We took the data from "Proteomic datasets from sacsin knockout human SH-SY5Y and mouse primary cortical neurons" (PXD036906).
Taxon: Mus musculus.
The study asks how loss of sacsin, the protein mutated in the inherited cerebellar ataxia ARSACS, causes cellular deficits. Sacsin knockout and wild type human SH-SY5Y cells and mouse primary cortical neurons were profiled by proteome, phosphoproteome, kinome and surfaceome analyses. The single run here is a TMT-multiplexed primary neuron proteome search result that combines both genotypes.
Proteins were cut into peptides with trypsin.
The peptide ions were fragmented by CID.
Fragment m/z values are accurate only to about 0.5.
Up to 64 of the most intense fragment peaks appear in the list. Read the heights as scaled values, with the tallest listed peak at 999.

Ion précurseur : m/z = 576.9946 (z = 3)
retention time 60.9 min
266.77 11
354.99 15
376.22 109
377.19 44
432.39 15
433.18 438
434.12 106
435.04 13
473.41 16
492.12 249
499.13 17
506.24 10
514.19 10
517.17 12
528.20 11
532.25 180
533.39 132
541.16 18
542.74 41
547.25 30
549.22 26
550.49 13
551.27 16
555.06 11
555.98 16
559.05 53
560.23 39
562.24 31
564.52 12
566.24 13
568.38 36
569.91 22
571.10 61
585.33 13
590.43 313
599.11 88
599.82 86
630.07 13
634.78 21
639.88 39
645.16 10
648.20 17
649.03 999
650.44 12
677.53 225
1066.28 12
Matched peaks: b12 2+ (649.03) | y2 (433.18) | b11-H2O 2+ (590.43) | b13 2+ (677.53) | y3 (532.25) | y1 (376.22) | y2 M+1 (434.12) | b5 (599.11) | b10 2+ (542.74) | b12-H2O 2+ (639.88)
Ranking:
1) RDEPTGEVLSLVGK[+229.1629], 0.80
2) none of these, 0.20
Neutral mass: 1727.962 Da